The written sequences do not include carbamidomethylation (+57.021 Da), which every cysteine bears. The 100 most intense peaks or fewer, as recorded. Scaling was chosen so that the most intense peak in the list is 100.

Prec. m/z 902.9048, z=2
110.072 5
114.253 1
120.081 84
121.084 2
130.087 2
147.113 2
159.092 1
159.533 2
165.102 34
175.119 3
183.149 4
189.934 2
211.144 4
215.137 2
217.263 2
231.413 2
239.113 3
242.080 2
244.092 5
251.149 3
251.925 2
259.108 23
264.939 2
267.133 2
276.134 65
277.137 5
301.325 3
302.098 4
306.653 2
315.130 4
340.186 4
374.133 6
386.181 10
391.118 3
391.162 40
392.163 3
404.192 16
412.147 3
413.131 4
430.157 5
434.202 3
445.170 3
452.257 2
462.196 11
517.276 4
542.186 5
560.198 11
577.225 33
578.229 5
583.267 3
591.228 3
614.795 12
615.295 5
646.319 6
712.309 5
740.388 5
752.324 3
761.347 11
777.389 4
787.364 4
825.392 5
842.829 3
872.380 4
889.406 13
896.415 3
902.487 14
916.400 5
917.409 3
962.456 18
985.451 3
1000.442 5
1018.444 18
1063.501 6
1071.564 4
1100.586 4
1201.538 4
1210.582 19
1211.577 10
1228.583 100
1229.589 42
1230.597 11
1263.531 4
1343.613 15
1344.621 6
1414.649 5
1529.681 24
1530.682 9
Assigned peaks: 267.133 y2 | 404.192 y3 | 517.276 y4 | 646.319 y5 | 761.347 y6 | 889.406 y7 | 1018.444 y8 | 1228.583 y10 | 614.795 y10++ | 1343.613 y11 | 1414.649 y12 | 1529.681 y13 | 276.134 b2 | 391.162 b3 | 462.196 b4 | 577.225 b5 | 787.364 b7 | 916.400 b8 | 386.181 y3-H2O | 872.380 y7-NH3 | 1000.442 y8-H2O | 1210.582 y10-H2O | 259.108 b2-NH3 | 374.133 b3-NH3 | 445.170 b4-NH3 | 560.198 b5-NH3 | 434.202 a4 | 183.149 PL-CO internal | 211.144 PL internal | 239.113 HT internal | 244.092 QD internal | 251.149 LH internal | 302.098 DAD internal | 315.130 QDA internal | 340.186 PLE internal | 430.157 QDAD internal | 110.072 immonium H | 120.081 immonium F | 121.084 immonium F M+1 | 277.137 b2 M+1 | 392.163 b3 M+1 | 578.229 b5 M+1 | 615.295 y10++ M+1 | 917.409 b8 M+1 | 1211.577 y10-H2O M+1 | 1229.589 y10 M+1 | 1230.597 y10 M+2 | 1344.621 y11 M+1 | 1530.682 y13 M+1
Likeliest peptide: FQDADPLEQDELHTF
Estimated confidence: 99%
Modifications: none
Calculated mass: 1803.7952 Da
Precursor error: -0.1 ppm
Cleavages seen: 11 of 14
Protein match: E3 ubiquitin-protein ligase HUWE1 (HUWE1, Q7Z6Z7)
Protein positions: 1425-1439
Species: Homo sapiens
Precursor neutral mass: 1803.795 Da
Order not fixed by the main ion series: F1-Q2, P6-L7, T14-F15

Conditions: The sample was sourced from Homo sapiens. Fragmentation | HCD.